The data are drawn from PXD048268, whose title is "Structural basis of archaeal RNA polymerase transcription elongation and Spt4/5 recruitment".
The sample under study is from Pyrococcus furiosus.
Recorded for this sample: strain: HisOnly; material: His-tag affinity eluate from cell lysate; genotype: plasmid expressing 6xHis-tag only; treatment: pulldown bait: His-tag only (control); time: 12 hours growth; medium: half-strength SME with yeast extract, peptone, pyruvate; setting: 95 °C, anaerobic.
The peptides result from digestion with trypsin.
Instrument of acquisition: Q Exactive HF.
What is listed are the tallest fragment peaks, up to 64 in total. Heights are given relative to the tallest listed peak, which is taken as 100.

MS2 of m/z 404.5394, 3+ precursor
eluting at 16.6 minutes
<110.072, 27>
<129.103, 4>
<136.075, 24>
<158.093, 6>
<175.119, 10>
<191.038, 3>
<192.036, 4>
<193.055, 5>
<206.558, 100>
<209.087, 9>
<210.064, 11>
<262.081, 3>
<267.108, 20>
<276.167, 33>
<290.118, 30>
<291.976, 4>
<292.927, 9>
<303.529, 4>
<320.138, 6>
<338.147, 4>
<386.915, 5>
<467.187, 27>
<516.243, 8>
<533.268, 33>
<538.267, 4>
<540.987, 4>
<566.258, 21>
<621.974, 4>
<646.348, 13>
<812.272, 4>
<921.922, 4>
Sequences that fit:
1. HEAEVLQETR, confident, 99%
Mods: none | Calculated mass: 1210.5942 Da | Precursor mass error: +1.8 ppm | Residues the ladder does not order: H1-E2, Q7-E8
Peak labels:
mz,ion
175.119,y1
276.167,y2
533.268,y4
646.348,y5
267.108,b2
338.147,b3
467.187,b4
566.258,b5
158.093,y1-NH3
516.243,y4-NH3
320.138,b3-H2O
110.072,imm(H)